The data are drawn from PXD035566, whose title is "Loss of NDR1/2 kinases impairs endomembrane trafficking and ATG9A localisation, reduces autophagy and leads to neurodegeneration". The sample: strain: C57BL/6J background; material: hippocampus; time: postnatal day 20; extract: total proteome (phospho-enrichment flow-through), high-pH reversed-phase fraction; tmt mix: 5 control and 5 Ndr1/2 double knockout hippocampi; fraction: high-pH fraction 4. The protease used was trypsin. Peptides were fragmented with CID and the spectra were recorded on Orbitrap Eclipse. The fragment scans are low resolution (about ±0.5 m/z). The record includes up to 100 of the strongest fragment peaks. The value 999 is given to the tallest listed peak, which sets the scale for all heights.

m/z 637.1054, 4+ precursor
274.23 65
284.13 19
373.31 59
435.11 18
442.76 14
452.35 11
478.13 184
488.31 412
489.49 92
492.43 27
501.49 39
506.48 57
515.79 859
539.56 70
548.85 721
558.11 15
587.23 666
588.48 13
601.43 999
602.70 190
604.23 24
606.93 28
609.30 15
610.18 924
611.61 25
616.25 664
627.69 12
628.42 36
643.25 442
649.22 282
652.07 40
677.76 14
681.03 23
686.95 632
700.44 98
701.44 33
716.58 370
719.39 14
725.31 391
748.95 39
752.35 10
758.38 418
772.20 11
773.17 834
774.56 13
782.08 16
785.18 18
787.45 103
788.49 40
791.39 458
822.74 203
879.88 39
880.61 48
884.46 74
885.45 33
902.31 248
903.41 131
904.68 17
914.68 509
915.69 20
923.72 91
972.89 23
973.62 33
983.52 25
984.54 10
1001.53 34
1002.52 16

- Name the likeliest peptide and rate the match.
  - [TMT6plex]-QPM[Oxidation]NAADGAAAGEK[TMT6plex]NGLVK[TMT6plex] (0.95)

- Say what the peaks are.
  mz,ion
587.23,b10^2+ or y14^3+
758.38,y11^2+
716.58,b4
602.70,b3
787.45,b5 or y12^2+
652.07,y8^2+
973.62,b7
972.89,y16^2+

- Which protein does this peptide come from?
  Amino acid transporter heavy chain SLC3A2 (Slc3a2, P10852), residues 22 to 40.

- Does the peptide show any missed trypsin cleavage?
  The count is 1, after K14.

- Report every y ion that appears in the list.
  y8, y11 and y16.